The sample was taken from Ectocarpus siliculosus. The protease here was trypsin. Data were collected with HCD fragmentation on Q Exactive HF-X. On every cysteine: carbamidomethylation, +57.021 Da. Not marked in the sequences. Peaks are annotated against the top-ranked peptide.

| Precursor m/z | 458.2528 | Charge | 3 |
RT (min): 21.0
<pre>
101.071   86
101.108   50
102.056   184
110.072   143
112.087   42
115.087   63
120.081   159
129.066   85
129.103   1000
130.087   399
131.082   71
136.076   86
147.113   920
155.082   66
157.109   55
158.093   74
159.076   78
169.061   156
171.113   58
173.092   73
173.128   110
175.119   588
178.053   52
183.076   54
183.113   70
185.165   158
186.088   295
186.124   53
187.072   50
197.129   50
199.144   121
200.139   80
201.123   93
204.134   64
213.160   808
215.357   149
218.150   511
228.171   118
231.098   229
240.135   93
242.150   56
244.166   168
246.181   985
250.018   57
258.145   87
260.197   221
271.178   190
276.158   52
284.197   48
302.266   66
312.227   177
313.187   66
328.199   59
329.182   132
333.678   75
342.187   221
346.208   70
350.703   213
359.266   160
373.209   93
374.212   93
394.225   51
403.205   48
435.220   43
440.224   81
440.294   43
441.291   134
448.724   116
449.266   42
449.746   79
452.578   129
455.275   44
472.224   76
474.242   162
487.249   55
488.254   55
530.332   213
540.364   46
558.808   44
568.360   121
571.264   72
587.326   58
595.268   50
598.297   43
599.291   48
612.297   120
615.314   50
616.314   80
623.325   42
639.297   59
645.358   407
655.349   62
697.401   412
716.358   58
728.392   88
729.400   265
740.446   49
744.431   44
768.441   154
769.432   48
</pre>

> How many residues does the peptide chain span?
A total of 12 residues.

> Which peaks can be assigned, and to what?
Imm-Q at 101.071, a1 at 101.108, Imm-E at 102.056, y1-H2O at 129.103, y1-NH3 at 130.087, y1 at 147.113, y2-H2O at 200.139, y2-NH3 at 201.123, y2 at 218.150, b2-H2O at 240.135, b2 at 258.145, internal-ALQ at 313.187, y3-H2O at 328.199, y3-NH3 at 329.182, y3 at 346.208, b8-H2O²⁺ at 448.724, p-NH3³⁺ at 452.578, y5 at 530.332, b5-NH3 at 612.297, y6 at 645.358, b6 at 728.392, y7 at 744.431

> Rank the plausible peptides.
KEKENVDALQAK (99%)

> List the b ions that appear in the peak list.
b2 and b6.

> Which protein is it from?
Myosin-like protein (Esi_0071_0061, D7G635), residues 783 to 794.

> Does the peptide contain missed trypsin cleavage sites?
Cleavage did not occur after K1 and K3; the total is 2.

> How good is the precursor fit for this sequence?
Compared with the calculated m/z (458.2525), the error amounts to +0.6 ppm.